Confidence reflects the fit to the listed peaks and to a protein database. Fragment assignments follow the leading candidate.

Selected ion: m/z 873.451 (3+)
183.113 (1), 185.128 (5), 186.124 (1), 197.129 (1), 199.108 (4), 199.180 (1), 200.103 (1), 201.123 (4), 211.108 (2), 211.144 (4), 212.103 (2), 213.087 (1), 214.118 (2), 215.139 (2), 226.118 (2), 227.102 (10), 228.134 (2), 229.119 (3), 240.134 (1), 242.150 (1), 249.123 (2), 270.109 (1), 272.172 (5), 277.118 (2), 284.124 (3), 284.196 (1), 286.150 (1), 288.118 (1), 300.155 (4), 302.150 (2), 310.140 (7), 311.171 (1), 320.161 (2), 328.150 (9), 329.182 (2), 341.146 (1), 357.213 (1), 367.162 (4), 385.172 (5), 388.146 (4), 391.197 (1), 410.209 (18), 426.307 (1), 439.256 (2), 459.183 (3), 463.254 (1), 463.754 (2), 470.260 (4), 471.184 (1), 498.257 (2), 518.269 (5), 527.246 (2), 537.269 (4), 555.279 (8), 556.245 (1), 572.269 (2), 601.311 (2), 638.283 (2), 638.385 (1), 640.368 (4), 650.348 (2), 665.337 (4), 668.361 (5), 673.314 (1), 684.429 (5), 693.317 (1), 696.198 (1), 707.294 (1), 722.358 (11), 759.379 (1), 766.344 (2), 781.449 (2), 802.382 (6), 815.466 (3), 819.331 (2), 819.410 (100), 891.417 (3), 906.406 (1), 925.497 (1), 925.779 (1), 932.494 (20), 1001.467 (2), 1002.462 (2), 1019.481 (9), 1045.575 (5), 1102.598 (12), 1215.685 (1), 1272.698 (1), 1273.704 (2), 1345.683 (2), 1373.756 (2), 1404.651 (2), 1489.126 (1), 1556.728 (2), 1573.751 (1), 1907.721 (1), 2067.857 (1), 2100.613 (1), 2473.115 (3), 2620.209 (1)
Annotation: 518.269 [y5] | 665.337 [y6] | 722.358 [y7] | 819.410 [y8] | 410.209 [y8(2+)] | 932.494 [y9] | 1045.575 [y10] | 1102.598 [y11] | 1215.685 [y12] | 1272.698 [y13] | 1373.756 [y14] | 185.128 [b2] | 572.269 [b6] | 673.314 [b7] | 891.417 [b9] | 1019.481 [b10] | 1573.751 [b16] | 286.150 [y2-NH3] | 1001.467 [b10-H2O] | 1002.462 [b10-NH3] | 1556.728 [b16-NH3] | 199.108 [internal PE-CO] | 200.103 [internal AQ] | 211.144 [internal IP] | 226.118 [internal QP] | 227.102 [internal PE] | 228.134 [internal GLG] | 249.123 [internal TF] | 270.109 [internal ETG-H2O] | 284.196 [internal LGI] | 288.118 [internal ETG] | 302.150 [internal PGF] | 310.140 [internal PET-H2O] | 320.161 [internal ATF] | 328.150 [internal PET] | 329.182 [internal TGLG] | 385.172 [internal PETG] | 388.146 [internal ASDN] | 391.197 [internal ATFA] | 498.257 [internal PETGL] | 555.279 [internal PETGLG] | 1273.704 [y13+i]
Shortlist:
1) IASDNATFAQPETGLGIIPGFGGTQR [99%]
Modifications: none
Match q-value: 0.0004
Protein: short-chain-enoyl-CoA hydratase (crt, C7G753)
Taxon: Roseburia intestinalis
Observed mass: 2617.331 Da
Residues whose order the peaks leave open: I1-A2, S3-A6, F8-A9, P11-E12, G22-R26

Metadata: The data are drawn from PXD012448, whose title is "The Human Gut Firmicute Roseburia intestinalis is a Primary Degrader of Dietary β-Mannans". The analysed material came from Roseburia intestinalis L1-82. Conditions of this sample: strain: L1-82; genome: PRJNA30005; medium: YCFA with 0.5% acetylated galactoglucomannan; time: mid-exponential phase. Digestion protease: trypsin. Acquired on Q Exactive with HCD.